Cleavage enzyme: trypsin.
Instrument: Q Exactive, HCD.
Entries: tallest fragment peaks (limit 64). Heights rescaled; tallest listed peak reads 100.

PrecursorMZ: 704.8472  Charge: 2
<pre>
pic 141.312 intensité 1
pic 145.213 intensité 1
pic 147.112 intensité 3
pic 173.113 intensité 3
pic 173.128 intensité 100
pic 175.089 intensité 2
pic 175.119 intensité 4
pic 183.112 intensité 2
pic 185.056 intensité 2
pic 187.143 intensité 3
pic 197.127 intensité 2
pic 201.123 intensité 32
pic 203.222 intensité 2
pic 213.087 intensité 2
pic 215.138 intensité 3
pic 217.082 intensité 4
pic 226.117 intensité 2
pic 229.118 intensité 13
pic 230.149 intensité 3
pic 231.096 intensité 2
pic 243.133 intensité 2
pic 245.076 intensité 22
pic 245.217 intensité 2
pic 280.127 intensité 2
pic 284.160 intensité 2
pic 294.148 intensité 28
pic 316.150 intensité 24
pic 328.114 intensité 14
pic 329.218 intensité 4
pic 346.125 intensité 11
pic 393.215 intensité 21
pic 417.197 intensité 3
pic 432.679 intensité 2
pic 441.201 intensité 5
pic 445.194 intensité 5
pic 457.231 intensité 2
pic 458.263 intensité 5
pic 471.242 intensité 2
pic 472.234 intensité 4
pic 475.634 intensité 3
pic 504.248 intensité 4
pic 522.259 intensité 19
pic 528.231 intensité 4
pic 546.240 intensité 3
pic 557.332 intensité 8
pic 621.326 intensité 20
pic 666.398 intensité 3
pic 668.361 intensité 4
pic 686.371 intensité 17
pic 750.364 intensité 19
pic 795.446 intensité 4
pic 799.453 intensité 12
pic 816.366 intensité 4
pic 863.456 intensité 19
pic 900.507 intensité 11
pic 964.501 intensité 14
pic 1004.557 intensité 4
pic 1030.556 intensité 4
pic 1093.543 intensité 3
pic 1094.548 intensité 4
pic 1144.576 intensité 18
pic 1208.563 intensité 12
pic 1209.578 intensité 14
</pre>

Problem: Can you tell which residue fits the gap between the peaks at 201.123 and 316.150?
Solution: The spacing of 115.027 matches aspartate (D), whose residue mass is 115.027.

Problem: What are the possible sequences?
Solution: SLDETLEVEVM[Oxidation]K
Certainty: 99%
Not ruled out: n/a

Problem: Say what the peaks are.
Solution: y1 = 147.112 | a2 = 173.128 | b2-H2O = 183.112 | int. TL-CO = 187.143 | int. TL-H2O = 197.127 | b2 = 201.123 | int. ET-H2O = 213.087 | int. TL = 215.138 | int. DE-CO = 217.082 | int. LD = 229.118 | y2-CH4SO = 230.149 | int. ET = 231.096 | int. LE = 243.133 | int. DE = 245.076 | y2 = 294.148 | b3 = 316.150 | int. DET-H2O = 328.114 | y3-CH4SO = 329.218 | int. DET = 346.125 | y3 = 393.215 | a4 = 417.197 | b4 = 445.194 | int. EVEV = 457.231 | y4-CH4SO = 458.263 | int. LEVE = 471.242 | y4-H2O = 504.248 | y4 = 522.259 | b5-H2O = 528.231 | b5 = 546.240 | y5-CH4SO = 557.332 | y5 = 621.326 | y6-CH4SO = 686.371 | y6 = 750.364 | y7-CH4SO = 799.453 | y7 = 863.456 | y8-CH4SO = 900.507 | y8 = 964.501 | y9 = 1093.543 | y9 13C = 1094.548 | y10-CH4SO = 1144.576 | y10 = 1208.563

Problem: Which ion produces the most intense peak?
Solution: The peak at m/z 173.128 is a2: the first 2 residues (SL), charge 1+, minus CO.

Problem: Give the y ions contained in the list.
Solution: y1, y2, y3, y4, y5, y6, y7, y8, y9 and y10.

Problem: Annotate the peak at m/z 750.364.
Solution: The peak at m/z 750.364 belongs to y6, i.e. the last 6 residues (EVEVMK), charge 1+.